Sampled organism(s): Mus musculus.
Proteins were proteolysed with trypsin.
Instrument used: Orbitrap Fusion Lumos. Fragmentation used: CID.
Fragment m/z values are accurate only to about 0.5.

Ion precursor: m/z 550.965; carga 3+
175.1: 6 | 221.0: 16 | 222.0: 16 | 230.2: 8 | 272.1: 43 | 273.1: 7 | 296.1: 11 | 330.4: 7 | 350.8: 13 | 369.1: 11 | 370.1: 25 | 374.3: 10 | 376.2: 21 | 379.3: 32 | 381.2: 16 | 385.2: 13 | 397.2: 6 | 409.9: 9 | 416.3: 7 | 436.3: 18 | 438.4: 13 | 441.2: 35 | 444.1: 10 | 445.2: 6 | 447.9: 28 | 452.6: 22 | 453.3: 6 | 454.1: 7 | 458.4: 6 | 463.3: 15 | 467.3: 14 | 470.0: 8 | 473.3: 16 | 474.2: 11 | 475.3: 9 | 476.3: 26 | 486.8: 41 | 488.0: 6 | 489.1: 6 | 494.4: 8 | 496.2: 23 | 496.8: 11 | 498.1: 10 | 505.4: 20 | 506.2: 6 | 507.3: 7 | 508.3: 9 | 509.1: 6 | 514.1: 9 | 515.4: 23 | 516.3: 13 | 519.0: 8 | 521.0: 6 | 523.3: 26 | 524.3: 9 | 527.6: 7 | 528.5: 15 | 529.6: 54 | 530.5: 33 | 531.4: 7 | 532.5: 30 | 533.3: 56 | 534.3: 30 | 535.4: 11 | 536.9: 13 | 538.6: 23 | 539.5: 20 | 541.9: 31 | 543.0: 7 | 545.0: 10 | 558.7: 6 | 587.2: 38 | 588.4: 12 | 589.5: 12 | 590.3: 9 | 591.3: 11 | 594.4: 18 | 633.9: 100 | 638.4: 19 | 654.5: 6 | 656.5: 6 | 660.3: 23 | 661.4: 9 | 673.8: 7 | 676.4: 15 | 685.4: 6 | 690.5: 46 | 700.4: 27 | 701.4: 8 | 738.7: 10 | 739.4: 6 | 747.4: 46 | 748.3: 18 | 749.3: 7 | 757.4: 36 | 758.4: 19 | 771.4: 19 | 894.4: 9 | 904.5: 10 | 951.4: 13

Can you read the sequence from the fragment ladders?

The uncharged mass of the precursor at m/z 550.965 (3+) is 1649.873 Da.

y ladder (C-terminus first), start = water + proton (19.018):
y1 175.1: +156.1 = R
y2 272.1: +97.0 = P
y3 385.2: +113.1 = L/I
y5 660.3: +275.1 = a gap, perhaps C(+57.02) + D, or F + Q, or M(+15.99) + Q
y6 747.4: +87.1 = S
y7 894.4: +147.0 = F
y8 951.4: +57.0 = G
Last y ion to MH+: 699.5 = a gap, perhaps K(+229.16) + L/I, after taking off the terminal +229.16

b ladder, read from the N-terminal end, beginning with a proton (1.007):
b2 445.2: +444.2 = a gap, perhaps N + T, or Q + S, after taking off the terminal +229.16
b4 587.2: +142.0 = maybe A + A
b5 700.4: +113.2 = L/I
b6 757.4: +57.0 = G
b7 904.5: +147.1 = F

Putting the steps together: <gap 444.2><gap 142.0>LGFS<gap 275.1>LPR. This is not a full sequence. I and L are not distinguished.

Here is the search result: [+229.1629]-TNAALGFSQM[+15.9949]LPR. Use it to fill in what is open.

Gap 444.2 -> [+229.1629]-TN (444.254)
Gap 142.0 -> AA (142.074)
Gap 275.1 -> QM[+15.9949] (275.094)
Its calculated mass is 1649.876 Da, and the precursor gives 1649.873.

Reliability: 0.99
Ions assigned: 175.1 y1, 272.1 y2, 374.3 y6++, 379.3 b6++, 385.2 y3, 445.2 b2, 447.9 y7++, 476.3 y8++, 496.2 b8++, 545.0 p-H2O+++, 587.2 b4, 633.9 b10++, 660.3 y5, 661.4 y5 isotope, 690.5 b11++, 700.4 b5, 701.4 b5 isotope, 747.4 y6, 748.3 y6 isotope, 757.4 b6, 758.4 b6 isotope, 894.4 y7, 904.5 b7, 951.4 y8